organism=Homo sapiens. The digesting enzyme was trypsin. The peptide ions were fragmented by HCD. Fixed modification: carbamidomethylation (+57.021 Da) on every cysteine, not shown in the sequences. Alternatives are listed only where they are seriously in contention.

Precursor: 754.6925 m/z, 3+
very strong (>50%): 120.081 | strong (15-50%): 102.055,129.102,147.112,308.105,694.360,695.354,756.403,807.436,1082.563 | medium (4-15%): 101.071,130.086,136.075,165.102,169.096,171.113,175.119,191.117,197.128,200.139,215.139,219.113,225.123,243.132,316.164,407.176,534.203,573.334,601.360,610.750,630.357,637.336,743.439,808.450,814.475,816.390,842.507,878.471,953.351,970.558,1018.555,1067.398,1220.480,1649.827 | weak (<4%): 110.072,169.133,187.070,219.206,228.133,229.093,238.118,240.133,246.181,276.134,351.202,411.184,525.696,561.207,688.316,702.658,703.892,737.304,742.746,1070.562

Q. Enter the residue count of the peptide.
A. Number of residues: 20.

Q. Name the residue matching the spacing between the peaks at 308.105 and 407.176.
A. A difference of 99.071 is observed; it matches valine (V), residue mass 99.068.

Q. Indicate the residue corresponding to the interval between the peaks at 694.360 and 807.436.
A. Gap: 113.076 | Match: leucine or isoleucine (L/I) | Residue mass: 113.084

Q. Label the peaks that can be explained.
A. [(102.06, "E immonium"), (120.08, "F immonium"), (129.10, "y1-H2O"), (130.09, "y1-NH3"), (147.11, "y1"), (171.11, "int. LG"), (191.12, "int. FA-CO"), (197.13, "y3++"), (200.14, "int. NL-CO"), (219.11, "int. FA"), (228.13, "int. NL"), (229.09, "int. NN"), (246.18, "y2"), (276.13, "int. GFA"), (308.11, "b2"), (407.18, "b3"), (573.33, "y5-CH4SO"), (630.36, "y6-CH4SO"), (637.34, "y5"), (694.36, "y6"), (743.44, "y7-CH4SO"), (807.44, "y7"), (814.48, "y8-CH4SO"), (878.47, "y8"), (953.35, "b8"), (1067.40, "b9"), (1082.56, "y10"), (1220.48, "b11-NH3")]

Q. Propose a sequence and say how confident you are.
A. FCVSDTENNLGFALGPM(+15.99)FVK
Conf.: confident, 99%